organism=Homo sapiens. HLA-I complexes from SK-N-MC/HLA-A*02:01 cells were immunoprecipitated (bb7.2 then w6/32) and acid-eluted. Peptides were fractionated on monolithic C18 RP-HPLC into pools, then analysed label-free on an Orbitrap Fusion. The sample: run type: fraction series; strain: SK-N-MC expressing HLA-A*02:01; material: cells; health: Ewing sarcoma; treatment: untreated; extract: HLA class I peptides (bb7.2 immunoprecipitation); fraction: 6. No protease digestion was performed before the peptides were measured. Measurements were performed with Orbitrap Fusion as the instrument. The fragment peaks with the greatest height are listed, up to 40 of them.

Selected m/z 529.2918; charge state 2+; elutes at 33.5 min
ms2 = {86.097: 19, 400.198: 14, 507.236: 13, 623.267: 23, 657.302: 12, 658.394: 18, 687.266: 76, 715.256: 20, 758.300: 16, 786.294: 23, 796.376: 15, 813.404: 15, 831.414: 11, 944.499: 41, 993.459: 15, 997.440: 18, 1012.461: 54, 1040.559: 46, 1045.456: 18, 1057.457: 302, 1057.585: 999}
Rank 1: RQDEGARLL (probable)
Modified residues: none | Theoretical neutral mass: 1056.5676 Da | Mass error: +1.4 ppm | Explained intensity: 5% | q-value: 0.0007 | From protein: Trinucleotide repeat-containing gene 18 protein (TNRC18, O15417) | Protein positions: 310-318 | Taxon: Homo sapiens | Precursor neutral mass: 1056.569 Da
Peak assignments: 86.097 [immonium L/I]; 400.198 [b3]; 657.302 [b6]; 658.394 [y6]; 796.376 [b7-NH3]; 813.404 [b7]